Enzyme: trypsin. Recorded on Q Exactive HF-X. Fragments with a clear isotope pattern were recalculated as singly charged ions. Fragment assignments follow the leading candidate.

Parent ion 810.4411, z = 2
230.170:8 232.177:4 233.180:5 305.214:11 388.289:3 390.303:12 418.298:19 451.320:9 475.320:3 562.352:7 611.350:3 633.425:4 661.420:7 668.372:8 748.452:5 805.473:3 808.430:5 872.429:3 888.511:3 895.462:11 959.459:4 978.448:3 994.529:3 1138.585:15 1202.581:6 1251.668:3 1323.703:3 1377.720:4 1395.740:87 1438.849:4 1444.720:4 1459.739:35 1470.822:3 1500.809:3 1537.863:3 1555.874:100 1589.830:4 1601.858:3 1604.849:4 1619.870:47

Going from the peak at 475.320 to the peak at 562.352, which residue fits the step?
That is a gap of 87.032, so it matches serine (S) (residue mass 87.032).

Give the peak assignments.
451.320 y1 +K[+304.2071] | 611.350 y2 +C[+57.0215] | 668.372 y3 +G | 872.429 y5 +GM[+15.9949] | 959.459 y6 +S | 1202.581 y9 +GSV | 418.298 b1 +[+304.2071]-I | 475.320 b2 +G | 562.352 b3 +S | 661.420 b4 +V | 748.452 b5 +S | 805.473 b6 +G | 808.430 y5-CH4SO | 895.462 y6-CH4SO | 994.529 y7-CH4SO | 1138.585 y9-CH4SO | 888.511 b7-CH4SO | 390.303 a1 | 633.425 a4 | 1619.870 parent | 305.214 tag ion

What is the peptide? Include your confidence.
[+304.2071]-IGSVSGM[+15.9949]GC[+57.0215]K[+304.2071] [0.99]

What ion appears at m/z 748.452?
m/z 748.452: b5, the first 5 residues (IGSVS), charge 1+.

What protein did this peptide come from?
Natriuretic peptides A-like (LOC103051068, A0A9F2N4Z1), residues 119 to 128.

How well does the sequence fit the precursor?
Error +0.5 ppm vs. calculated m/z 810.4407.